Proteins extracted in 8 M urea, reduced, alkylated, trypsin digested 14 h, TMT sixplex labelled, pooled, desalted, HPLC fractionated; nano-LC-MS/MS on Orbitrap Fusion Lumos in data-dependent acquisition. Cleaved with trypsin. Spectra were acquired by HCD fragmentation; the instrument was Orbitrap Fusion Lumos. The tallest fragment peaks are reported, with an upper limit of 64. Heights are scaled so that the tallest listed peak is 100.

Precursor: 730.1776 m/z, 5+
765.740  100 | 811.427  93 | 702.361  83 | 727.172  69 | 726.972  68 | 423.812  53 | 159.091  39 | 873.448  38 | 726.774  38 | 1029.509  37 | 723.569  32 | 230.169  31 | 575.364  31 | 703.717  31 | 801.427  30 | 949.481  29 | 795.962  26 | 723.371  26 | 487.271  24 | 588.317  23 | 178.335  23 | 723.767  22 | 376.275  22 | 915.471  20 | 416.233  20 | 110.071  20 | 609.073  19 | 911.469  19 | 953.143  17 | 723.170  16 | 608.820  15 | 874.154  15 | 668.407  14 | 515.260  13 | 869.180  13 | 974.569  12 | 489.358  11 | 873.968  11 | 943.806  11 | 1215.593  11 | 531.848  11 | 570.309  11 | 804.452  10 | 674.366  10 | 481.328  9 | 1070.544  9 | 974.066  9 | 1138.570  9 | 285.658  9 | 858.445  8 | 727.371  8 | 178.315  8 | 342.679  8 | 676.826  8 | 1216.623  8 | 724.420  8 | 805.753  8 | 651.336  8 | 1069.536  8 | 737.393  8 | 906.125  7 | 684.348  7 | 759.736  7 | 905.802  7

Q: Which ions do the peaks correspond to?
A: 376.275 = y1 +K[TMT6plex] | 489.358 = y2 +L | 423.812 = y3++ +K[TMT6plex] | 481.328 = y4++ +D | 531.848 = y5++ +T | 575.364 = y6++ +S | 668.407 = y7++ +W | 804.452 = y10++ +ASN | 703.717 = y14+++ | 765.740 = y15+++ +W | 811.427 = y16+++ +H | 873.448 = y17+++ +W | 911.469 = y18+++ +N | 949.481 = y19+++ +N | 416.233 = b2 +[TMT6plex]-AD | 487.271 = b3 +A | 588.317 = b4 +T | 702.361 = b5 +N | 801.427 = b6 +V | 915.471 = b7 +N | 1029.509 = b8 +N | 1215.593 = b9 +W | 676.826 = b10++ +H | 570.309 = b4-H2O | 684.348 = b5-H2O | 674.366 = a5 | 726.774 = precursor-NH3^5 | 110.071 = imm H | 159.091 = imm W | 230.169 = cleaved tag | 726.972 = precursor-NH3^5 13C | 727.172 = precursor-NH3^5 13C2 | 727.371 = precursor-NH3^5 13C3

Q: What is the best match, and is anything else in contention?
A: [TMT6plex]-ADATNVNNWHWTERDASNWSTDK[TMT6plex]LK[TMT6plex]
Estimated probability: 0.99